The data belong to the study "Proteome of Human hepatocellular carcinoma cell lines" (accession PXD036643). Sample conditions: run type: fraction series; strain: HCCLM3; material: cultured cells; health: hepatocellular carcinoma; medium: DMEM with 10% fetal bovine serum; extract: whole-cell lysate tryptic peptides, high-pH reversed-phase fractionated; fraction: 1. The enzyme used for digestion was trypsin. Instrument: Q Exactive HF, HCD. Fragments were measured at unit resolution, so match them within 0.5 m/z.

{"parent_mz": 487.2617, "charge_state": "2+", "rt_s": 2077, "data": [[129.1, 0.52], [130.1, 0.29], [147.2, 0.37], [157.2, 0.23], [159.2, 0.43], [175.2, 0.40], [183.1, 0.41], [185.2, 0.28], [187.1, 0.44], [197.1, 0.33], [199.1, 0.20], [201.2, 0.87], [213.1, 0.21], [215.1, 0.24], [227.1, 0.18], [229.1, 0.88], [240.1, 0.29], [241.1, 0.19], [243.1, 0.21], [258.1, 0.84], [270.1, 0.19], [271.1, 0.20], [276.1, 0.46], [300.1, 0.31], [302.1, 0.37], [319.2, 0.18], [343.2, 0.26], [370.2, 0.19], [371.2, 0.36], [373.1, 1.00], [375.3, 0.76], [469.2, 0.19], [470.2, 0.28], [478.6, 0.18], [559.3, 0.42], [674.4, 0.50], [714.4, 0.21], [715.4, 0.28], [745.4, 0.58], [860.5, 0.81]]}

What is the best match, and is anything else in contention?
IDADAIVEK - 99%

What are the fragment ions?
y7++ 373.1, b2 229.1, a2 201.2, y8 860.5, y3 375.3, y7 745.4, y1-H2O 129.1, y6 674.4, y2 276.1, y5 559.3, y1 147.2, b3 300.1, y5-H2O++ 271.1, precursor-H2O++ 478.6